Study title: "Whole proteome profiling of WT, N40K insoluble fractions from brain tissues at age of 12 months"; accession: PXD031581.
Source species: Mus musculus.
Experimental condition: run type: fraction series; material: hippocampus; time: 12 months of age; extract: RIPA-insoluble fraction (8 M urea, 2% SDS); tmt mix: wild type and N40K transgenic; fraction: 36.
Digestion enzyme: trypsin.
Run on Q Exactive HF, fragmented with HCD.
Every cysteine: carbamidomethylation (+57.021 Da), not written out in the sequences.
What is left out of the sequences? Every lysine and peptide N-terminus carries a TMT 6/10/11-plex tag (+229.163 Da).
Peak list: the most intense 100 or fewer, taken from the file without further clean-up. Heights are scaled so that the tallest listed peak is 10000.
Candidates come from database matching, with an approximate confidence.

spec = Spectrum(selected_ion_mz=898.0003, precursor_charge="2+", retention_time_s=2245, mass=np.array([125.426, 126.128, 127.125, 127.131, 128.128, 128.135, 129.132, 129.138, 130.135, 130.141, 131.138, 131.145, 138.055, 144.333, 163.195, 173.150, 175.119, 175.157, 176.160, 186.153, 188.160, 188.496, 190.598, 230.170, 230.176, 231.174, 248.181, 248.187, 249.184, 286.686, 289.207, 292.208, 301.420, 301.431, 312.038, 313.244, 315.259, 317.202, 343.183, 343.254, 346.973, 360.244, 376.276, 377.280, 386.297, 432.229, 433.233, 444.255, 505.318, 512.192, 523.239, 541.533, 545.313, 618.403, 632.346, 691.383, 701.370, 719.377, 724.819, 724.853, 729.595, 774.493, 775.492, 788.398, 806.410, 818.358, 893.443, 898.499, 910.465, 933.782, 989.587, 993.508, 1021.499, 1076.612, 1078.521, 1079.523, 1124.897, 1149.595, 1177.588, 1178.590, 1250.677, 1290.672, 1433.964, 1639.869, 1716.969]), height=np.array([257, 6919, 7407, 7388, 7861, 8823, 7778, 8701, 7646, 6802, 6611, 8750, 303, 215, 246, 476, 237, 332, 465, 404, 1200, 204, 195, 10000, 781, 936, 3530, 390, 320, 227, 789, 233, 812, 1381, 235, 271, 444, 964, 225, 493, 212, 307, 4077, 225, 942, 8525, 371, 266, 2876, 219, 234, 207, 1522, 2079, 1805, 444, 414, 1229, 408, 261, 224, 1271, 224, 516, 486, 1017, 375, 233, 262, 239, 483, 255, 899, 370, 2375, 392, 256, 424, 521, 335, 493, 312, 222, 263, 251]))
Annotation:
| m/z | ion |
|---|---|
| 376.276 | y1 |
| 505.318 | y2 |
| 618.403 | y3 |
| 774.493 | y5 |
| 989.587 | y7 |
| 1076.612 | y8 |
| 1250.677 | y10 |
| 317.202 | b1 |
| 432.229 | b2 |
| 545.313 | b3 |
| 632.346 | b4 |
| 719.377 | b5 |
| 806.410 | b6 |
| 893.443 | b7 |
| 1021.499 | b8 |
| 1078.521 | b9 |
| 1177.588 | b10 |
| 1290.672 | b11 |
| 701.370 | b5-H2O |
| 788.398 | b6-H2O |
| 289.207 | a1 |
| 691.383 | a5 |
| 993.508 | a8 |
| 1149.595 | a10 |
| 230.170 | intact tag |
| 126.128 | reporter |
| 127.125 | reporter |
| 127.131 | reporter |
| 128.128 | reporter |
| 128.135 | reporter |
| 129.132 | reporter |
| 129.138 | reporter |
| 130.135 | reporter |
| 130.141 | reporter |
| 131.138 | reporter |
| 131.145 | reporter |
| 231.174 | intact tag+i |
| 377.280 | y1+i |
| 433.233 | b2+i |
| 775.492 | y5+i |
| 1079.523 | b9+i |
| 1178.590 | b10+i |
Possible sequences:
1) SDISSSSQGVIEK: almost certain, 99%
Organism: Mus musculus